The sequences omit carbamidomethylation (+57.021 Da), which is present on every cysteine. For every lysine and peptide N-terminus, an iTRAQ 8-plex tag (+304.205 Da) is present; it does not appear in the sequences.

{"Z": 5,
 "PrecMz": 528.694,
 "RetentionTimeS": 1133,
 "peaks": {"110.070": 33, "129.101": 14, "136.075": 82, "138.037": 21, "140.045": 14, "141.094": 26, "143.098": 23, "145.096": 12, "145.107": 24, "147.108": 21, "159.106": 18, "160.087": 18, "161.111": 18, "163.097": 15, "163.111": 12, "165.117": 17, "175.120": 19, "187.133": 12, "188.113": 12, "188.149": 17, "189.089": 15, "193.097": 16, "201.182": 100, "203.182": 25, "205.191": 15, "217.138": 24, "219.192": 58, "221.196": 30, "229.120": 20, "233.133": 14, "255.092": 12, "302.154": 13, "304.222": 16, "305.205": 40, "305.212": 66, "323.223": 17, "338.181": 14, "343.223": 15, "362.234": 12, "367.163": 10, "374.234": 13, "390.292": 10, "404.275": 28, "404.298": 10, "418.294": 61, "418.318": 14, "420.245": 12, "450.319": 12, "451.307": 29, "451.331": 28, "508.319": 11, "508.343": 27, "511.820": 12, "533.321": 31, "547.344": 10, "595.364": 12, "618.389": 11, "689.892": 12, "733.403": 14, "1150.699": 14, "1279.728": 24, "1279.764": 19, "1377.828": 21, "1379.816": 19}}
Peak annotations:
451.307,y1 +K
508.343,y2 +G
595.364,y3 +S
418.294,b1 +I
533.321,b2 +D
511.820,b4++ +GK
1150.699,b5 +Q
1279.764,b6 +E
390.292,a1
136.075,Y immonium
305.212,whole tag
First choice: IDGKQEVMIGYSDSGK (confidence 90%)
Modified residues: only the fixed ones | Molecular formula: C94[13C]21H191N28[15N]3O36S | Monoisotopic mass: 2638.4404 Da | Bond coverage: 8 of 15 | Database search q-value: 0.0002

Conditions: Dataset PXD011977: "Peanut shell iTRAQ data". Species of origin: Arachis hypogaea. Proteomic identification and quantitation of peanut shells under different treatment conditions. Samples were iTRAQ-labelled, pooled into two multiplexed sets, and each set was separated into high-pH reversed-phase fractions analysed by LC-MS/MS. The sample: run type: fraction series; material: shell; extract: high-pH reversed-phase peptide fraction; itraq channels: mixed treatment conditions. The digesting enzyme was trypsin. The spectra were recorded on TripleTOF 5600.